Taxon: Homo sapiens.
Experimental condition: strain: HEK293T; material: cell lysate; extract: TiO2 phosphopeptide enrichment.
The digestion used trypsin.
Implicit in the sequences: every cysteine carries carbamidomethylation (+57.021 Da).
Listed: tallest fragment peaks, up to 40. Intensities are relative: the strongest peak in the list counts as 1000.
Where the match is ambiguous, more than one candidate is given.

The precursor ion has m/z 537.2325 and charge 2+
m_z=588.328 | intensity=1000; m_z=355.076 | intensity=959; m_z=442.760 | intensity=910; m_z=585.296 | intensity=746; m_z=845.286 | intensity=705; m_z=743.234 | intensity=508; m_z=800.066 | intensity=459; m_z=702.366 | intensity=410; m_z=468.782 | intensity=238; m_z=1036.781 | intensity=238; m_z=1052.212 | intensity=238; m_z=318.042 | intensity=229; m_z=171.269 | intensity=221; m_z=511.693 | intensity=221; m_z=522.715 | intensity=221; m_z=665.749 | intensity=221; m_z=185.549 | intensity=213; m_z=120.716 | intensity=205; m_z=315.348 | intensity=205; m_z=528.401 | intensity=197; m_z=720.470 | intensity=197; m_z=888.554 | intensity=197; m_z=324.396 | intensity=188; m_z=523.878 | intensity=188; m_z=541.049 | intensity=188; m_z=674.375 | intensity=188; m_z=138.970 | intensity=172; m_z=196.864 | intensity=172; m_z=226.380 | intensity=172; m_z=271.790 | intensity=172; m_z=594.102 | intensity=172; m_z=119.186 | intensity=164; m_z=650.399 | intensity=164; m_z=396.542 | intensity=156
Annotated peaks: y5 588.328, b2-NH3 355.076, b6 743.234, y6 702.366
Candidates:
#1 Y(ph)QNGAERR (good, 90%)
Modified residues: phosphorylation on Y1
Formula: C40H65N16O17P
Calculated monoisotopic mass: 1072.4451 Da
Error: +5.0 ppm
Share of listed intensity explained: 27%
Backbone bonds with an ion: 3 of 7
From protein: Pre-mRNA-splicing factor CWC22 homolog (CWC22, Q9HCG8)
Neutral mass: 1072.450 Da
Residues whose order the peaks leave open: Y1-Q2, G4-E6